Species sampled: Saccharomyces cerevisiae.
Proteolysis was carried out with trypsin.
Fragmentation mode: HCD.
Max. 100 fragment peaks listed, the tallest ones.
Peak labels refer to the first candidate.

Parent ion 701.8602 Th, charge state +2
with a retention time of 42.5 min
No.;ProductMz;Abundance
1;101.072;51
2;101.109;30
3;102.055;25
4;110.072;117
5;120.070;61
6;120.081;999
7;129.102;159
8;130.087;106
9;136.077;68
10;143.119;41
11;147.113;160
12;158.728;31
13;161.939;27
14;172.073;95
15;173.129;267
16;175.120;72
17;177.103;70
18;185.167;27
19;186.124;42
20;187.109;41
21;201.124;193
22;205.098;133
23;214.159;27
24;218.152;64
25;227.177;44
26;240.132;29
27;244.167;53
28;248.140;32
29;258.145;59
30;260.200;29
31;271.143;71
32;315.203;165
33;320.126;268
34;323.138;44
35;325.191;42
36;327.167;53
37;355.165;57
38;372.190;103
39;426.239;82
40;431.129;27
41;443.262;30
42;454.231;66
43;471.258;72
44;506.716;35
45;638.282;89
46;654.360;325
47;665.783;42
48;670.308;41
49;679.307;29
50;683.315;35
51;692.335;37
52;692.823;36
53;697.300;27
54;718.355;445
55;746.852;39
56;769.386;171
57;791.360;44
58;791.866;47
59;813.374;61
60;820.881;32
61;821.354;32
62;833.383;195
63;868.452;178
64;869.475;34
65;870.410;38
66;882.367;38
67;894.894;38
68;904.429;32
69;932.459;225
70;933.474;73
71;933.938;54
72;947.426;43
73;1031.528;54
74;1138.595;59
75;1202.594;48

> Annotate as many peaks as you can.
175.120 y1 +R, 718.355 y6, 833.383 y7 +D, 932.459 y8 +V, 1031.528 y9 +V, 1202.594 y11 +GN, 201.124 b2 +SL, 258.145 b3 +G, 372.190 b4 +N, 471.258 b5 +V, 654.360 y6-CH4SO, 769.386 y7-CH4SO, 868.452 y8-CH4SO, 1138.595 y11-CH4SO, 240.132 b3-H2O, 355.165 b4-NH3, 454.231 b5-NH3, 173.129 a2, 443.262 a5, 271.143 int(GNV)

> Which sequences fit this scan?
{"SLGNVVDPIDM[Oxidation]AR": "99%"}

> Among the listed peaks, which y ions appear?
y1, y6, y7, y8, y9 and y11.

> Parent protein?
Methionine--tRNA ligase, mitochondrial (MSM1, P22438), residues 345 to 357.